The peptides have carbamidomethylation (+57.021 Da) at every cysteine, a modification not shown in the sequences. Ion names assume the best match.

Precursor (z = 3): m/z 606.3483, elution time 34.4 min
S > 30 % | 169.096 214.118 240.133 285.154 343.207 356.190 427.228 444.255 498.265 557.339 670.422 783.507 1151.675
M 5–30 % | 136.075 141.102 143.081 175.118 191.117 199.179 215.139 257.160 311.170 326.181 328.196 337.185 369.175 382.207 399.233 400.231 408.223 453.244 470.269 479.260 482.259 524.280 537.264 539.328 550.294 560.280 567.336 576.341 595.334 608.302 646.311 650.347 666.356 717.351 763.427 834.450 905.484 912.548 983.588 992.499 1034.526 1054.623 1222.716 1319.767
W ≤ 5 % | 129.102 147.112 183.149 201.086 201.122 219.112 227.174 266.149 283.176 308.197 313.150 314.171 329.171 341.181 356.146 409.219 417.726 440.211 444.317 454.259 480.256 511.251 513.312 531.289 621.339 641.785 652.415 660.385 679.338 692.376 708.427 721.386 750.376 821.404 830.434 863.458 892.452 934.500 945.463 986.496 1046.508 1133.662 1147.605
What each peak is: y1 175.118, y3 343.207, y4 444.255, y5 557.339, y6 670.422, y7 783.507, y8 912.548, y9 983.588, y10 1054.623, y11 1151.675, y11++ 576.341, y12 1222.716, y13 1319.767, y13++ 660.385, b2 143.081, b3 214.118, b4 285.154, b5 356.190, b6 427.228, b7 498.265, b9 666.356, b11 834.450, b12 905.484, b13 1034.526, b14 1147.605, y3-NH3 326.181, y5-H2O 539.328, y6-H2O 652.415, y11-H2O 1133.662, y11-H2O++ 567.336, b6-H2O 409.219, b7-H2O 480.256, a4 257.160, a5 328.196, a6 399.233, a7 470.269, internal AP-CO 141.102, internal AP 169.096, internal IL-CO 199.179, internal AE 201.086, internal LT 215.139, internal IL 227.174, internal AAP 240.133, internal PAP 266.149, internal AAAP 311.170, internal AEI 314.171, internal APAP 337.185, internal PAAE 369.175, internal PAPAA 408.223, internal PAAEI 482.259, internal PAPAAE 537.264
Candidate: AAAAAAAPAPAAEILLTPAR, 99%
Modifications: none; Precursor mass error: +1.3 ppm; Share of listed intensity explained: 80%; Bonds covered: 17 of 19

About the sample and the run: The sample under study is from Canis lupus lupus. Sample details: material: periodontal ligament stem cells. The peptides come from proteins digested with trypsin. Instrument for these spectra: Q Exactive.